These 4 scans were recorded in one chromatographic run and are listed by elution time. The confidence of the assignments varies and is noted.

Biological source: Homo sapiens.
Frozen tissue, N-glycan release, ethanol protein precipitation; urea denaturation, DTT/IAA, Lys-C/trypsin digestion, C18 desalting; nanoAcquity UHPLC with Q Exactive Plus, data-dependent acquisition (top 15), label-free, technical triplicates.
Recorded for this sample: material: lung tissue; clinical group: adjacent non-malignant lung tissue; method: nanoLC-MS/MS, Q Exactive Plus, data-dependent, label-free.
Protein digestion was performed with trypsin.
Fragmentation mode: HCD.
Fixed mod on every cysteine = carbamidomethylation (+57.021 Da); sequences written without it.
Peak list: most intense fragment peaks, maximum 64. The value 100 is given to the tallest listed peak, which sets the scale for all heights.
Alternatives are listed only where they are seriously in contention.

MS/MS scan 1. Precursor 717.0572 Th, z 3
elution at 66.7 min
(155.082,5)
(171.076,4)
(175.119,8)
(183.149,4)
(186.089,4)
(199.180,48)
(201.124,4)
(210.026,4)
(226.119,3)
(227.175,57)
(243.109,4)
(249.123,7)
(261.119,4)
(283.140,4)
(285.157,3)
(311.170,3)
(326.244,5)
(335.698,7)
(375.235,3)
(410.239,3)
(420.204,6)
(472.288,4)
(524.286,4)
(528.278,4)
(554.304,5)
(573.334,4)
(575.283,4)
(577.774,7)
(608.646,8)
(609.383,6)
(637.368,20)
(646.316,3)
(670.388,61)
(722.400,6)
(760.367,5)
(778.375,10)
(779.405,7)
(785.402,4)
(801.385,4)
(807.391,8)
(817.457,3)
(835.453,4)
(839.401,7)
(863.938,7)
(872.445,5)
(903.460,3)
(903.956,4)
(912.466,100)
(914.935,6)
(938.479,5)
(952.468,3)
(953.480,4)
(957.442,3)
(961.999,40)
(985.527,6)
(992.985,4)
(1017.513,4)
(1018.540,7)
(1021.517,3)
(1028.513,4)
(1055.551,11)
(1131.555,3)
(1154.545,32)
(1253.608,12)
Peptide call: IIVPLNNREN(+0.98)ISDPTSPLR [low]; or IIVPLNN(+0.98)RENISDPTSPLR [very low]; or IIVPLN(+0.98)NRENISDPTSPLR [very low]
Ions assigned, assuming the first:
mz,ion
912.466,y16(2+)
670.388,y6
227.175,b2
199.180,a2
961.999,y17(2+)
175.119,y1
608.646,y16(3+)
807.391,y14(2+)
1018.540,y18(2+)
863.938,y15(2+)
335.698,y6(2+)
985.527,y9
872.445,y8
326.244,b3
903.956,y16-NH3(2+)
201.124,IS internal
953.480,y17-NH3(2+)
472.288,y4
573.334,y5
903.460,y16-H2O(2+)

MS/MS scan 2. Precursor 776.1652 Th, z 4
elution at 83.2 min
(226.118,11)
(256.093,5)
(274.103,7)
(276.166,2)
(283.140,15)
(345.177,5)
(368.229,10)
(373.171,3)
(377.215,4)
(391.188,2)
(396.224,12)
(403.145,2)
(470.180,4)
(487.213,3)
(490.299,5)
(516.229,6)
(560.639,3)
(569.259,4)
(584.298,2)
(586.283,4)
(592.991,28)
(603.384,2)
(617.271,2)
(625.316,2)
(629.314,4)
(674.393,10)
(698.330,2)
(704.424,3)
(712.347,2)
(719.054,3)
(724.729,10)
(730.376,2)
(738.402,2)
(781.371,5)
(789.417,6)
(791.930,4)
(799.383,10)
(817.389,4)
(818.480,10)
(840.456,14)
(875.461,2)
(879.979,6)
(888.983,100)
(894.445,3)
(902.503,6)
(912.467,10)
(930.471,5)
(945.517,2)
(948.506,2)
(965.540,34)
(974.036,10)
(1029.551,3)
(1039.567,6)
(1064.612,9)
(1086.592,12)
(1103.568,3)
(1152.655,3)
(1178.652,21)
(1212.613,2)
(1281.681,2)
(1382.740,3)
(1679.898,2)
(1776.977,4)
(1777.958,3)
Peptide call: IADTN(+0.98)ITSIPQGLPPSLTELHLDGNKISR [high]
Ions assigned:
mz,ion
888.983,y16(2+)
592.991,y16(3+)
283.140,PQG internal
840.456,y15(2+)
1086.592,y20(2+)
396.224,IPQG internal
226.118,PQ internal
724.729,y20(3+)
674.393,y6
974.036,y18(2+)
912.467,b9-H2O
799.383,b8-H2O
516.229,b5
1039.567,y9
902.503,y8
789.417,y7
879.979,y16-H2O(2+)
930.471,b9
629.314,b6
791.930,y14(2+)
817.389,b8
1776.977,y16
560.639,y15(3+)
1029.551,y19-NH3(2+)
1382.740,y12
1152.655,y10
625.316,PPSLTE internal
1679.898,y15
945.517,y17(2+)
403.145,ADTN(+0.98) internal
1212.613,b12
712.347,b7-H2O
1281.681,y11

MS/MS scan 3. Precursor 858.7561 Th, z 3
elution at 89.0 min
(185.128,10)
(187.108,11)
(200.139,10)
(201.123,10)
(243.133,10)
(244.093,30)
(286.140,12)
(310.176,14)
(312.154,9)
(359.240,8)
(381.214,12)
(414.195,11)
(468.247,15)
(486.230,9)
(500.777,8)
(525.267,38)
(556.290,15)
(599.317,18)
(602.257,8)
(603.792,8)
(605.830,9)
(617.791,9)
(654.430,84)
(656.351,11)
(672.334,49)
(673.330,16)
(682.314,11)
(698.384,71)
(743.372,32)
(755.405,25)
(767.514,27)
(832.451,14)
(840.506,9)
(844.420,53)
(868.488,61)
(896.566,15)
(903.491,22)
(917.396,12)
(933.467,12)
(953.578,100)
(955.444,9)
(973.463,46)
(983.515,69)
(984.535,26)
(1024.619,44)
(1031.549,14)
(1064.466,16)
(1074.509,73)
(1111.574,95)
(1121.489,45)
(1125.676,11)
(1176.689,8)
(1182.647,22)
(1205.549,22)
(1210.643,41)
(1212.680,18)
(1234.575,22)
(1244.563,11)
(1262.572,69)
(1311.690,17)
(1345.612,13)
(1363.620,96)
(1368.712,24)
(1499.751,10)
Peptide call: DVDRIVGLDQVTGMTETAFGSAYK isolated at M+1 [fairly high]
Ions assigned:
mz,ion
1363.620,y13
1111.574,b10
1074.509,y10
698.384,b6
983.515,b9
1262.572,y12
868.488,b8
844.420,y8
672.334,y6
973.463,y9
1210.643,b11
525.267,y5
743.372,y7
244.093,DQ internal
755.405,b7
1368.712,b13
1182.647,a11
1205.549,y11
599.317,b5
1311.690,b12
468.247,y4
556.290,b10(2+)
310.176,y2
1345.612,y13-H2O
286.140,GLD internal
381.214,y3
656.351,b12(2+)
1244.563,y12-H2O
414.195,GLDQ internal
187.108,a2
682.314,y13(2+)
1499.751,b14
201.123,VT internal
605.830,b11(2+)
486.230,b4
955.444,y9-H2O

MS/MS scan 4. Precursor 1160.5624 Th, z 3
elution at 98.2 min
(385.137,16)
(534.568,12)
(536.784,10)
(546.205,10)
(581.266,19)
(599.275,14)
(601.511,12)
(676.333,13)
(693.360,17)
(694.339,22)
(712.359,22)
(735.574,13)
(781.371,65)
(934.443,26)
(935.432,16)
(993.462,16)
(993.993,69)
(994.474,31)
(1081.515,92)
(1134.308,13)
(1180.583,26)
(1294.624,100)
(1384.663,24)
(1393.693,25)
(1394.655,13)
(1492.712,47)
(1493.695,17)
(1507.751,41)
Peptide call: LGPDDTLPGPELSAEPDGPLNVNVFTSAEELER isolated at M+1 [medium]; or LGPDDTLPGPELSAEPDGPLN(+0.98)VNVFTSAEELER [very low]
Ions assigned, assuming the first:
mz,ion
1294.624,y11
1081.515,y9
993.993,y18(2+)
1492.712,b15
1507.751,y13
934.443,y8
1180.583,y10
1393.693,y12
694.339,b7-H2O
712.359,b7
385.137,GPDD internal
599.275,b6